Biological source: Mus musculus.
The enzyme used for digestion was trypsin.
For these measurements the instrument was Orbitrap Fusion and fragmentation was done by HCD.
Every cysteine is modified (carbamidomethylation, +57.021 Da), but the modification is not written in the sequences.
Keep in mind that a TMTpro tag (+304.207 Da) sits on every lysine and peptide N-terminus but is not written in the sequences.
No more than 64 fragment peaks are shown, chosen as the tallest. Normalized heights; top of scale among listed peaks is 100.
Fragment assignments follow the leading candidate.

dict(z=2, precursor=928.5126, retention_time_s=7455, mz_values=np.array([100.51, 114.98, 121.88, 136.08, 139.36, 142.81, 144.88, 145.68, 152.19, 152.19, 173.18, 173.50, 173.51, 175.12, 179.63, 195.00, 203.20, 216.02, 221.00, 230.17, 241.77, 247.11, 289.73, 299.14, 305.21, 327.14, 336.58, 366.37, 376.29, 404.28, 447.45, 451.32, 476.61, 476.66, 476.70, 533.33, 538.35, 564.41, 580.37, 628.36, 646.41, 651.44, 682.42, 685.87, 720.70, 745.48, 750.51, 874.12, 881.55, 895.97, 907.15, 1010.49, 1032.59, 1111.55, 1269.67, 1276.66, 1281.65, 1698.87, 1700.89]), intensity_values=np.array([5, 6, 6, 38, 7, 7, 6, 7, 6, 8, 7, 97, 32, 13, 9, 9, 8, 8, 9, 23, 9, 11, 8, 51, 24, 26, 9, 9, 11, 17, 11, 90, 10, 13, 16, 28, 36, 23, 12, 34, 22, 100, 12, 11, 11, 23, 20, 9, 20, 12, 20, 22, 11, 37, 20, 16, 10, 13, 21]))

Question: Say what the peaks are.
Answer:
305.21 → tag ion
376.29 → a1
404.28 → b1
451.32 → y1
533.33 → b2
580.37 → y2
646.41 → b3
745.48 → b4
1010.49 → y6
1032.59 → b7
1111.55 → y7
1276.66 → b9

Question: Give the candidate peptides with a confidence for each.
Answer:
1. VELVTGEEDEK	0.99